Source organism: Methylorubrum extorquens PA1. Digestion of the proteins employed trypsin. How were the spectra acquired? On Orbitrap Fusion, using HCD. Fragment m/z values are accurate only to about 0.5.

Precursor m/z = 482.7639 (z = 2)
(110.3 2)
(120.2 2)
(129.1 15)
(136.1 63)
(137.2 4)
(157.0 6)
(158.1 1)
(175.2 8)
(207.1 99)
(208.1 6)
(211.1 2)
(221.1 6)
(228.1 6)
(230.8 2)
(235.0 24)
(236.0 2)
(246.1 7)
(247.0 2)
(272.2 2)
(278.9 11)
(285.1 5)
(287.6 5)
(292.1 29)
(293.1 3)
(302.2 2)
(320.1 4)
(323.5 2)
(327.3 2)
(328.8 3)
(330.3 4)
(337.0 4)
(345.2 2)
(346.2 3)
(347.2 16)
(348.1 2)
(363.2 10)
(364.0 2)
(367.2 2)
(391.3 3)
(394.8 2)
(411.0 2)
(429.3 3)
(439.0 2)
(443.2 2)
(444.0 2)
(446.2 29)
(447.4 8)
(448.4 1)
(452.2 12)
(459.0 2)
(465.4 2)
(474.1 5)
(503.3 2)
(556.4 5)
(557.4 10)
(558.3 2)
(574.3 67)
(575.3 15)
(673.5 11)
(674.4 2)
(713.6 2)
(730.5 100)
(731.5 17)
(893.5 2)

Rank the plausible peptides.
AYGVQVTAR, very high, 99%

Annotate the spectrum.
175.2 [y1+], 246.1 [y2+], 347.2 [y3+], 446.2 [y4+], 574.3 [y5+], 287.6 [y5++], 673.5 [y6+], 730.5 [y7+], 893.5 [y8+], 235.0 [b2+], 292.1 [b3+], 391.3 [b4+], 228.1 [y2-H2O+], 330.3 [y3-NH3+], 429.3 [y4-NH3+], 556.4 [y5-H2O+], 557.4 [y5-NH3+], 278.9 [y5-H2O++], 207.1 [a2+], 363.2 [a4+], 136.1 [imm(Y)], 447.4 [y4+ 13C], 558.3 [y5-NH3+ 13C], 575.3 [y5+ 13C], 674.4 [y6+ 13C], 731.5 [y7+ 13C]

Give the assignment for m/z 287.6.
That peak, m/z 287.6, is y5++: the last 5 residues (QVTAR), charge 2+.